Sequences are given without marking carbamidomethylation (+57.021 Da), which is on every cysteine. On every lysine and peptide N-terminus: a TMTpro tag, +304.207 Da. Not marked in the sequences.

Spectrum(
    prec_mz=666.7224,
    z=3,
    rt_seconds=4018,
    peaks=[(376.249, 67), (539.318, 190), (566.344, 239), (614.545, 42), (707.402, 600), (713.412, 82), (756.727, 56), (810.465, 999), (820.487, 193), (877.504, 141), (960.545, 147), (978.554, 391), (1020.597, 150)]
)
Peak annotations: 566.344: y2, 713.412: y3, 810.465: y4, 1020.597: y6, 376.249: b1, 539.318: b2, 707.402: b4, 820.487: b5, 877.504: b6, 978.554: b7, 960.545: b7-H2O
Best candidate: AYPAIGTPIPFDK (confidence 0.99)
Mods: only the fixed ones
Share of listed intensity explained: 97%
Backbone bonds with an ion: 9 of 12
Species: Homo sapiens
Measured neutral mass: 1997.145 Da

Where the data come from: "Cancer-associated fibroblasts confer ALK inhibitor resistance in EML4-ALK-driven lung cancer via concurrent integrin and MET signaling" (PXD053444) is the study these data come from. The origin of the sample is Homo sapiens. Digest: trypsin. These spectra were measured on Q Exactive.